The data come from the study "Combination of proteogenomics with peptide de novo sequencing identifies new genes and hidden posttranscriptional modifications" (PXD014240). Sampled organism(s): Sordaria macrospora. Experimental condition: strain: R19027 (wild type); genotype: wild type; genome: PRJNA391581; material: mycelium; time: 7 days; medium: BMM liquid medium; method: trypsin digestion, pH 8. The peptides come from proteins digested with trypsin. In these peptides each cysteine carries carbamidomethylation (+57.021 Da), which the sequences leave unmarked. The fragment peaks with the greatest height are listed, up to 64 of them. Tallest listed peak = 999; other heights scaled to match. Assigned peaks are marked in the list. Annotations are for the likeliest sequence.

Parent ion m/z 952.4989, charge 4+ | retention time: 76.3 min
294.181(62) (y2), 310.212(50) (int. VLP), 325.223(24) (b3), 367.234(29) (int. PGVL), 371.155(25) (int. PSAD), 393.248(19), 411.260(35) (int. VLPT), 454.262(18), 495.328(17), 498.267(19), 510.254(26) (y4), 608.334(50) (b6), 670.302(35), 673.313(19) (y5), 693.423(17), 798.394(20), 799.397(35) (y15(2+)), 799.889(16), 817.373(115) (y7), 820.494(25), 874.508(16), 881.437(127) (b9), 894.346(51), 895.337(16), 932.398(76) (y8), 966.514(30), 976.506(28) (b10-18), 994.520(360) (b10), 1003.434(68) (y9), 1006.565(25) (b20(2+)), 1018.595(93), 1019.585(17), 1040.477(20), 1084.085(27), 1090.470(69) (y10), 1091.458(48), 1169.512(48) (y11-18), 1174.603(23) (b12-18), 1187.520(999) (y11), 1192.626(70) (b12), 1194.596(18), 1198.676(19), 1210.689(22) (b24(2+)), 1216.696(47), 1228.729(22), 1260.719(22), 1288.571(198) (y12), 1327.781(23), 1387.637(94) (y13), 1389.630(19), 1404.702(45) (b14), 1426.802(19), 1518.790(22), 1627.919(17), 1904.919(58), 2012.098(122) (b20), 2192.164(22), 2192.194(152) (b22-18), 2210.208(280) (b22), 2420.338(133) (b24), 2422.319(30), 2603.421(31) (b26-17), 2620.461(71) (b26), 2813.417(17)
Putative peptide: VPKPADGSEIPTPDLKPGVLPTPIVTPSADGSYTDFK
Confidence in the match: very high
Mods: none | Elemental formula: C173H272N40O56 | Monoisotopic mass: 3805.9666 Da | Precursor error: -0.0 ppm | Intensity explained: 80% | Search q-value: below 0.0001 | Source protein: tRNA (uracil(54)-C(5))-methyltransferase (SMACR_06771, A0A8S8ZRM9) | Residues: 399-435 | Precursor neutral mass: 3805.966 Da | Stretches of unproven order: V1-K3, P4-D6, G7-E9, P11-T12, P13-D14, L15-L20, P21-T22, P23-I24, G31-S32, T34-D35, F36-K37